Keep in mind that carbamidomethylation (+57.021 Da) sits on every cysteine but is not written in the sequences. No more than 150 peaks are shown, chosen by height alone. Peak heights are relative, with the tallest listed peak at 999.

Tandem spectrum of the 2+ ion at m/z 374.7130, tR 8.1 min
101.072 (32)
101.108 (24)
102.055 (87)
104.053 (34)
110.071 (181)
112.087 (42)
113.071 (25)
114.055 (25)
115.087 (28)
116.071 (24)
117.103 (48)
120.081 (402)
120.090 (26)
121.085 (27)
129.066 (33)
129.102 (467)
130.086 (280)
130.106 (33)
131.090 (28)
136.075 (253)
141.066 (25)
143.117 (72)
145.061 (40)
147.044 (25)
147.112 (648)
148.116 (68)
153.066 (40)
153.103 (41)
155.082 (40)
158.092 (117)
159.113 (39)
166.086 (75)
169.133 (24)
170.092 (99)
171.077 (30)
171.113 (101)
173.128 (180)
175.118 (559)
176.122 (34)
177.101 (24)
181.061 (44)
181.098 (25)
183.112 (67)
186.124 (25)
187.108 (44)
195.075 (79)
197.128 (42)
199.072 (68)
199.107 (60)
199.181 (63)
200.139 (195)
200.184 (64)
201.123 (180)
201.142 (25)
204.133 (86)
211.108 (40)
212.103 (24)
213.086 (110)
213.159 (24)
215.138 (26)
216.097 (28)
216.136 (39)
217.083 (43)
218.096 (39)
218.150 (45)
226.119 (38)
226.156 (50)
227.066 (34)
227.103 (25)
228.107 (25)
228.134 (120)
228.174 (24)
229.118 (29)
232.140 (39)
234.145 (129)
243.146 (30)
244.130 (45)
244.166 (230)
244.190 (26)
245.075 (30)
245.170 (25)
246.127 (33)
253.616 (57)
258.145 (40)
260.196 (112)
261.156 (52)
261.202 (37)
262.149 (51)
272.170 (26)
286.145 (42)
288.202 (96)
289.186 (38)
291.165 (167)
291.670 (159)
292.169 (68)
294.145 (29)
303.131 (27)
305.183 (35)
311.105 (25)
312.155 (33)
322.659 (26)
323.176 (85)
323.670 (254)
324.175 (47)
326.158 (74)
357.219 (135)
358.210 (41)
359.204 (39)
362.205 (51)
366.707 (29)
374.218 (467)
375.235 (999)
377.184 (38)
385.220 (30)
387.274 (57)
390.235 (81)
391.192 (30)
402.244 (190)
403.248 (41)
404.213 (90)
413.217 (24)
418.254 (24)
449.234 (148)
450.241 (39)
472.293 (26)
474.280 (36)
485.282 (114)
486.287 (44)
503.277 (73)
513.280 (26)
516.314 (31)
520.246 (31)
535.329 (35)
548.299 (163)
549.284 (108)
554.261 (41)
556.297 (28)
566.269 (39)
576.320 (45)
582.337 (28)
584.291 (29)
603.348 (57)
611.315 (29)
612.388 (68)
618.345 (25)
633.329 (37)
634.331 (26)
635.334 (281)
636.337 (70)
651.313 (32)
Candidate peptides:
  ISVSGASK 99%
Modified residues: none; Monoisotopic mass: 747.4127 Da; Explained intensity: 25%; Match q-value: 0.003
Fragment assignments: 147.112 = y1 +K, 234.145 = y2 +S, 305.183 = y3 +A, 362.205 = y4 +G, 449.234 = y5 +S, 548.299 = y6 +V, 635.334 = y7 +S, 201.123 = b2 +IS, 129.102 = y1-H2O, 130.086 = y1-NH3, 216.136 = y2-H2O, 183.112 = b2-H2O, 173.128 = a2, 216.097 = int(SGA), 226.119 = int(VSG-H2O), 244.130 = int(VSG), 303.131 = int(SGAS), 101.108 = imm(K), 130.106 = y1-H2O isotope, 131.090 = y1-NH3 isotope, 148.116 = y1 isotope, 450.241 = y5 isotope, 636.337 = y7 isotope

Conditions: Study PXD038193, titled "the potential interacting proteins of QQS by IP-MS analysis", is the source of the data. Organism of origin: Arabidopsis thaliana. Experimental condition: material: anthers; time: flower stage 12-15; genotype: wild type; extract: anti-FLAG immunoprecipitation. Enzyme: trypsin. Instrument = LTQ; fragmentation = HCD.